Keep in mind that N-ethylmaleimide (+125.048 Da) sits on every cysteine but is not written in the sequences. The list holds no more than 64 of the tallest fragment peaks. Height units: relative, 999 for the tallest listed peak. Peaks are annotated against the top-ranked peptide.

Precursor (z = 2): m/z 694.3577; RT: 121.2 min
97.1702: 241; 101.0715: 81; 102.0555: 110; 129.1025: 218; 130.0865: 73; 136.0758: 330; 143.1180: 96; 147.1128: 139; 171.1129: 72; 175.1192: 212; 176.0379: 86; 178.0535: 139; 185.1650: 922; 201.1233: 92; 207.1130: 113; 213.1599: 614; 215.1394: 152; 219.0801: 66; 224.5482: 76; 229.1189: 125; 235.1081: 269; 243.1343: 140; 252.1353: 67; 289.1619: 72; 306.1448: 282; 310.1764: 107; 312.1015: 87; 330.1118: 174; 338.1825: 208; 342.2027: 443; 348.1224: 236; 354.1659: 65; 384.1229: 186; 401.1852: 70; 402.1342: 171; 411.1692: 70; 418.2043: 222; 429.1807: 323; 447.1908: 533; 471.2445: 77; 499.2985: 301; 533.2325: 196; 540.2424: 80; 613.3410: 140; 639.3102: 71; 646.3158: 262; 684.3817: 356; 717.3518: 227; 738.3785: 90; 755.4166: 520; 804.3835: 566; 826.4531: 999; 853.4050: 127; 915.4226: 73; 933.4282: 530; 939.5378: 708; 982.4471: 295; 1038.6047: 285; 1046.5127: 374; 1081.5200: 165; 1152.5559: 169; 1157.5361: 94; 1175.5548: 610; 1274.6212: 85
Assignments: y1 = 175.1192, y3 = 418.2043, y4 = 533.2325, y5 = 646.3158, y6 = 717.3518, y7 = 804.3835, y8 = 933.4282, y9 = 1046.5127, y10 = 1175.5548, y11 = 1274.6212, b2 = 213.1599, b3 = 342.2027, y8-H2O = 915.4226, y10-H2O = 1157.5361, a2 = 185.1650, internal VELE = 471.2445, immonium E = 102.0555
Candidate peptides:
1. IVELESALDNER (prob. 0.99)
Modified residues: none; Chemical formula: C58H98N16O23; Calculated monoisotopic mass: 1386.6991 Da; Matched intensity: 37%; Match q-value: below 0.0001; From protein: Restin homolog (CLIP-190, Q9VJE5); Taxon: Drosophila melanogaster; Observed mass: 1386.701 Da; Order not fixed by the main ion series: N10-E11
Likely interfering peptide: YAAVEDVVSDYR (2+), giving b2 = 235.1081, b3 = 306.1448, y2 = 338.1825, y4 = 540.2424, y5 = 639.3102, y6 = 738.3785, y7 = 853.4050, y8 = 982.4471, y9 = 1081.5200, y10 = 1152.5559

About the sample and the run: Source species: Drosophila melanogaster. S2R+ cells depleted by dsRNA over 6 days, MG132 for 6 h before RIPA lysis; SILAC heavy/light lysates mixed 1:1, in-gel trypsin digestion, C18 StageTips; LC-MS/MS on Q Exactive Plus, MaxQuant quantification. Sample conditions: strain: S2R+; material: cells; genotype: control knockdown (lacZ dsRNA). Digestion protease: trypsin. Setup: Q Exactive Plus, HCD.